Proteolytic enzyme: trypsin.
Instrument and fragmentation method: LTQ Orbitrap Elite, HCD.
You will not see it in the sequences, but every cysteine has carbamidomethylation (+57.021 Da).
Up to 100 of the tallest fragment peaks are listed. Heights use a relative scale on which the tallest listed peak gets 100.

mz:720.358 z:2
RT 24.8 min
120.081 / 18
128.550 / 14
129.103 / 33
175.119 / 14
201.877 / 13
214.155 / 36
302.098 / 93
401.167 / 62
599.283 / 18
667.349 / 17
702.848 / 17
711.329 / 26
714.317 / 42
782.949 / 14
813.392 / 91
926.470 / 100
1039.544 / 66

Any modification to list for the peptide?
Nope.

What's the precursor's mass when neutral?
Taking the proton mass 1.00728 off the m/z and then multiplying by 2 gives 1438.701 Da.

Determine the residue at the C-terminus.
Arginine, i.e. R.

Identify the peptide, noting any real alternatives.
1) DGEVIIVDEHTGR, high

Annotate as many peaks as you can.
175.119	y1
302.098	b3
401.167	b4
714.317	y6
813.392	y7
926.470	y8

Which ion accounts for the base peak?
m/z 926.470 is due to y8, that is, the last 8 residues (IVDEHTGR), charge 1+.

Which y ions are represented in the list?
y1, y6, y7 and y8.